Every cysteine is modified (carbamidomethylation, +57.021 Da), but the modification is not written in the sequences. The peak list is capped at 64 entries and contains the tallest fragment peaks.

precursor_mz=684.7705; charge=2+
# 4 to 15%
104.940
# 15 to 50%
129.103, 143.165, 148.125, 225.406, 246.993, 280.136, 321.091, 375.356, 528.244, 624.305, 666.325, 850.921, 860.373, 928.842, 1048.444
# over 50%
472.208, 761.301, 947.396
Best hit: (ac)-MM(ox)TSVSSDHCR, probability 70%; or (ac)-M(ox)MTSVSSDHCR, probability 25%
The doubt is over which residue is modified.
Marked peaks for the first candidate:
y3+ 472.208
y6+ 761.301
y7+ 860.373
y8+ 947.396
y9+ 1048.444
b2+ 321.091

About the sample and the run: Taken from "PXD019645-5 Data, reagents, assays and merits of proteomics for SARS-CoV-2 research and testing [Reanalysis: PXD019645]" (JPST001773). Cell lysate digested and fractionated offline (about 48 fractions); fractions analysed by LC-MS/MS on an Orbitrap Fusion Lumos, processed with MaxQuant. The protease here was trypsin. The experiment used Orbitrap Fusion Lumos as its mass spectrometer.